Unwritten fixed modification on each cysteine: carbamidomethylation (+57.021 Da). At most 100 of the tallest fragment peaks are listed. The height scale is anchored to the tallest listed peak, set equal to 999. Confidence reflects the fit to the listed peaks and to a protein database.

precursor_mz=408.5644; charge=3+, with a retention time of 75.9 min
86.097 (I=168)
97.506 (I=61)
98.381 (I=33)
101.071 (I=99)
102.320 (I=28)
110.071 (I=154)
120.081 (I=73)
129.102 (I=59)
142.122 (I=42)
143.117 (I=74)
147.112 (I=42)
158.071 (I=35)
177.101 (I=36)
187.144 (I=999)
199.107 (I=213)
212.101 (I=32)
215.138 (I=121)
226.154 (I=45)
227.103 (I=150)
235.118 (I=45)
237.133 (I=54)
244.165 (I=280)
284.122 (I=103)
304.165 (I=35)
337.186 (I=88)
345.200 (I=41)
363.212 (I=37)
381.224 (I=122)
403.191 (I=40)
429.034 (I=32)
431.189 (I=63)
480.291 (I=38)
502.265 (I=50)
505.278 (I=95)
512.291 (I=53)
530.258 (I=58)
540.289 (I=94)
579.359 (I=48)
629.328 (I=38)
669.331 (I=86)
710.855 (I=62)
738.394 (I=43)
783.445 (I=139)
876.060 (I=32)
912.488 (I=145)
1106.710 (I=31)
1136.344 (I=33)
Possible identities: {"TLPEGFVVHPK": "firm"}
PTMs: none; Explained intensity: 77%; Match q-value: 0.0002; Order not fixed by the main ion series: T1-L2, G5-F6
Fragment annotation: 147.112 y1 +K; 244.165 y2 +P; 381.224 y3 +H; 480.291 y4 +V; 579.359 y5 +V; 783.445 y7 +GF; 912.488 y8 +E; 505.278 y9 2+ +P; 337.186 y9 3+; 215.138 b2 +TL; 129.102 y1-H2O; 226.154 y2-H2O; 363.212 y3-H2O; 187.144 a2; 199.107 int. PE-CO; 227.103 int. PE; 235.118 int. HP; 237.133 int. VH; 284.122 int. PEG; 304.165 int. GFV; 431.189 int. PEGF; 530.258 int. PEGFV; 629.328 int. PEGFVV; 86.097 imm(L/I); 110.071 imm(H); 120.081 imm(F)

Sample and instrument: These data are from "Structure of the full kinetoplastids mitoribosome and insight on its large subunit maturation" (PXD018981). Organisms in this study: Leishmania tarentolae and Trypanosoma cruzi cruzi. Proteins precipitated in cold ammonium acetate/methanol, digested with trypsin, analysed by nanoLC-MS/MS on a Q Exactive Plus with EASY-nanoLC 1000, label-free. Protein cleavage by trypsin.